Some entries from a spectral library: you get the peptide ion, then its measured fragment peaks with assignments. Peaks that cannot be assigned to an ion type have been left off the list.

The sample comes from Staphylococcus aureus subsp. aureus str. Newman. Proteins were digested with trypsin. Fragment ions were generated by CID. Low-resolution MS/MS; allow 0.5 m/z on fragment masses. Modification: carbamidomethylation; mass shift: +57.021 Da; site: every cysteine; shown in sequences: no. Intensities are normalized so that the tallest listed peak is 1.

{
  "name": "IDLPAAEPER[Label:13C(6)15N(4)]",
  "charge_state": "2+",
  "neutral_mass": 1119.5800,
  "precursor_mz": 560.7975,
  "mz": [201.2, 229.1, 342.1, 390.1, 411.3, 439.4, 446.7, 510.4, 540.3, 551.6, 581.4, 611.5, 612.4, 682.3, 710.5, 779.5, 892.6, 1007.6],
  "intensity": [0.036, 0.083, 0.119, 0.432, 0.147, 0.034, 0.434, 0.067, 0.132, 0.389, 0.059, 0.147, 0.050, 0.104, 0.103, 1.000, 0.104, 0.024],
  "assignment": ["a2", "b2", "b3 or y6++", "y7++", "y3", "b4", "y8++", "b5", "y4", "p-H2O++", "b6", "y5", "y5 iso1", "y6", "b7", "y7", "y8", "y9"]
}
Assignment confidence: firm, 99%

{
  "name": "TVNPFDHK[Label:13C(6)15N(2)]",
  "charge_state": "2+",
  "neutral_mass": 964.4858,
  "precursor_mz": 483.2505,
  "mz": [173.1, 201.1, 274.3, 292.1, 315.1, 374.4, 383.2, 412.5, 474.2, 554.4, 633.3, 651.4, 652.4, 674.4, 747.5, 765.5, 766.6, 811.6],
  "intensity": [0.290, 0.196, 0.021, 0.060, 0.094, 0.127, 0.576, 0.091, 0.471, 0.021, 0.056, 0.572, 0.035, 0.055, 0.065, 1.000, 0.022, 0.026],
  "assignment": ["a2", "b2", "y2-H2O", "y2", "b3", "y6-H2O++", "y6++", "b4", "p-H2O++", "y4", "y5-H2O", "y5", "y5 iso1", "b6", "y6-H2O", "y6", "y6 iso1", "b7"]
}
Assignment confidence: firm, 99%

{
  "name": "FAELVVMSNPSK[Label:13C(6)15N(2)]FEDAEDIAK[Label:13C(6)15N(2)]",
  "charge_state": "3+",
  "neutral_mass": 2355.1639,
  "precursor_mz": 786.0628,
  "mz": [461.2, 560.4, 583.4, 636.3, 654.4, 655.4, 656.4, 659.4, 683.3, 740.3, 752.4, 769.4, 770.5, 849.5, 851.7, 877.6, 899.1, 948.5, 952.0, 991.5, 1005.3, 1009.7, 1045.7, 1046.6, 1069.9, 1311.7],
  "intensity": [0.080, 0.088, 0.053, 0.068, 0.083, 0.032, 0.051, 0.104, 0.102, 0.155, 0.058, 0.374, 0.057, 0.292, 0.125, 0.058, 1.000, 0.378, 0.044, 0.034, 0.229, 0.088, 0.098, 0.031, 0.304, 0.043],
  "assignment": ["b4", "b5", "y5", "y6-H2O", "y6", "y6 iso1", "b12++", "b6", "y12++", "y13++", "y7-NH3", "y7", "y7 iso1", "y15++ or a8", "b15++", "b8", "y16++", "y17++", "b17++", "b9", "y18++", "b18++", "y9", "y9 iso1", "y19++", "b12"]
}
Assignment confidence: firm, 99%

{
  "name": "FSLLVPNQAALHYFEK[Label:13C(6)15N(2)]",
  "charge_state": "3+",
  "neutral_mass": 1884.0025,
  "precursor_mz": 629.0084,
  "mz": [330.2, 461.4, 542.4, 551.2, 560.4, 561.5, 594.4, 663.5, 713.1, 769.7, 801.5, 826.2, 865.9, 869.6],
  "intensity": [0.085, 0.054, 0.061, 0.080, 0.087, 0.018, 0.021, 1.000, 0.732, 0.597, 0.020, 0.570, 0.036, 0.130],
  "assignment": ["b3-H2O", "b4", "b5-H2O", "y14+++", "b5", "b5 iso1", "y4", "y11++", "y12++", "y13++", "b14++", "y14++", "b15++", "y15++"]
}
Assignment confidence: firm, 99%